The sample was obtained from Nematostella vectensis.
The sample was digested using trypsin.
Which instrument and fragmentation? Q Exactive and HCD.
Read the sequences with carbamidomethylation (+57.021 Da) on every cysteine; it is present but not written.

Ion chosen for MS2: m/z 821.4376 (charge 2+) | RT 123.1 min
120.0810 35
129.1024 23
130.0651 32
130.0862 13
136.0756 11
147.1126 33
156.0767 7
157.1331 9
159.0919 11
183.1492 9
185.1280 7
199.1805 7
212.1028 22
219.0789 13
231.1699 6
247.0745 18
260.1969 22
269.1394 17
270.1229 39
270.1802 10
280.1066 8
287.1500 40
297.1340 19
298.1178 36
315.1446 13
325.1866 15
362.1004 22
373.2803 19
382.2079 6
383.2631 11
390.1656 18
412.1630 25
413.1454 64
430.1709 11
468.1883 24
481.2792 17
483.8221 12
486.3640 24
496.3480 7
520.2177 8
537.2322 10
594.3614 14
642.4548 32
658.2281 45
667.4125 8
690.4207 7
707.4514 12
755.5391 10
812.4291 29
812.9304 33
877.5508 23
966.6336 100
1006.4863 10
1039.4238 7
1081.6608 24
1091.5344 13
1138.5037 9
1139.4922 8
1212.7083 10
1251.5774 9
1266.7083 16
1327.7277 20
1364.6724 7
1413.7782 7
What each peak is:
129.1024,y1-H2O
130.0862,y1-NH3
147.1126,y1
159.0919,W immonium
212.1028,int PN
219.0789,int DM-CO
247.0745,int DM
260.1969,y2
270.1802,int IGV
287.1500,a2
297.1340,b2-H2O
298.1178,b2-NH3
315.1446,b2
325.1866,int PNI
362.1004,int DMD
373.2803,y3
382.2079,int PNIG
383.2631,int IGVI
412.1630,b3-H2O
413.1454,b3-NH3
430.1709,b3
481.2792,int PNIGV
483.8221,y9(2+)
486.3640,y4
594.3614,int PNIGVI
642.4548,y6
658.2281,b5-H2O
755.5391,y7
812.4291,precursor-H2O(2+)
812.9304,precursor-NH3(2+)
966.6336,y9
1039.4238,b9-H2O
1081.6608,y10
1138.5037,b10-H2O
1212.7083,y11
1251.5774,b11-H2O
1327.7277,y12
1364.6724,b12-H2O
Interpretation: QWDMDPNIGVILIK (99%)
Mods: none
Formula: C75H120N18O21S
Calculated mass: 1640.8596 Da
Precursor error: +0.6 ppm
Explained intensity: 70%
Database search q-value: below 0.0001
Protein: 3-hydroxyisobutyryl-CoA hydrolase, mitochondrial (NEMVEDRAFT_v1g158887, A7RHZ5)
Species: Nematostella vectensis
Precursor neutral mass: 1640.861 Da
Order not fixed by the main ion series: Q1-W2, P6-N7, G9-V10